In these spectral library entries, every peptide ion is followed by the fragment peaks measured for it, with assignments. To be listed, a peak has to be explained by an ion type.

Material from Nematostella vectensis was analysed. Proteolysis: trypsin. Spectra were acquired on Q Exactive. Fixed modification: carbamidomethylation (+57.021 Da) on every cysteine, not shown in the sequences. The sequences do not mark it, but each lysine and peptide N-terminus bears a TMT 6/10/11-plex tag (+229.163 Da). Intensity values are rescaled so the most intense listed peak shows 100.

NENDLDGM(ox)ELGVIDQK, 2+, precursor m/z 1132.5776
230.1694	100	whole tag
316.2175	6	a1
344.2111	18	b1
376.2742	33	y1
445.2580	7	a2
473.2541	23	b2
486.3213	6	y2-H2O
487.3070	13	y2-NH3
504.3330	91	y2
587.2980	10	b3
619.3585	25	y3
702.3231	50	b4
732.4416	13	y4
815.4058	11	b5
888.5317	19	y6
930.4323	48	b6
987.4505	7	b7
1070.4919	5	b8-CH4SO
1100.5759	7	precursor-CH4SO++
1124.0615	6	precursor-NH3++
1199.5281	4	b9-CH4SO
1270.7157	19	y10-CH4SO
1498.8195	5	y12-CH4SO
Assignment confidence: firm, 99%

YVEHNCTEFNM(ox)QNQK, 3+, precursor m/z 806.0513
110.0711	54	imm. H
120.0804	11	imm. F
230.1691	81	whole tag
262.0844	10	int(CT)
275.0793	8	int(NC)
376.2740	61	y1
393.2317	20	b1
487.3056	14	y2-NH3
492.2999	21	b2
504.3320	43	y2
601.3469	9	y3-NH3
618.3740	60	y3
621.3416	77	b3
728.4211	10	y4-H2O
729.4054	22	y4-NH3
746.4325	32	y4
758.4001	95	b4
829.4689	20	y5-CH4SO
844.4474	11	a5
872.4423	100	b5
943.5104	26	y6-CH4SO
1004.4785	38	a6
1007.5090	10	y6
1032.4720	49	b6
1090.5807	15	y7-CH4SO
1105.5228	9	a7
1115.5090	34	b7-H2O
1133.5198	20	b7
1219.6245	7	y8-CH4SO
1234.5659	15	a8
1244.5505	30	b8-H2O
1262.5615	56	b8
1381.6333	11	a9
1409.6305	22	b9
1523.6711	22	b10
Assignment confidence: firm, 99%

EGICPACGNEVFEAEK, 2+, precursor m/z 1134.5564
133.0429	7	imm. C(cam)
230.1698	100	whole tag
289.0935	10	int(ACG)
329.1272	7	int(CPA)
331.2172	14	a1
359.2123	29	b1
376.2753	61	y1
416.2337	37	b2
501.3221	36	a3
505.3178	24	y2
529.3174	42	b3
576.3545	40	y3
629.2322	8	int(PACGNE)
661.3527	33	a4
689.3476	57	b4
705.3975	20	y4
790.3842	6	y12++
829.4412	9	a6
852.4637	37	y5
857.4374	16	b6
951.5332	16	y6
989.4753	7	a7
1017.4661	14	b7
1074.4872	6	b8
1080.5786	9	y7
1188.5295	7	b9
1194.6176	7	y8
1251.6401	18	y9
1289.5792	6	a10
1317.5737	17	b10
1411.6737	14	y10
1416.6384	11	b11
1563.7001	9	b12
1579.7625	42	y12
1692.7509	10	b13
1739.7982	13	y13
1892.8336	10	b15
1909.8829	8	y15
Assignment confidence: firm, 99%

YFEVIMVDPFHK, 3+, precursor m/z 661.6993
104.0526	27	imm. M
110.0711	31	imm. H
120.0805	12	imm. F
136.0754	4	imm. Y
230.1690	31	whole tag
245.1288	5	int(IM)
285.1324	6	int(FH)
365.2361	4	a1
376.2742	57	y1
393.2312	11	b1
513.3328	100	y2
540.3003	7	b2
641.3500	5	a3
669.3424	44	b3
740.4130	8	a4
757.4517	65	y4
768.4099	70	b4
872.4760	8	y5
881.4932	40	b5
1012.5335	18	b6
Assignment confidence: firm, 99%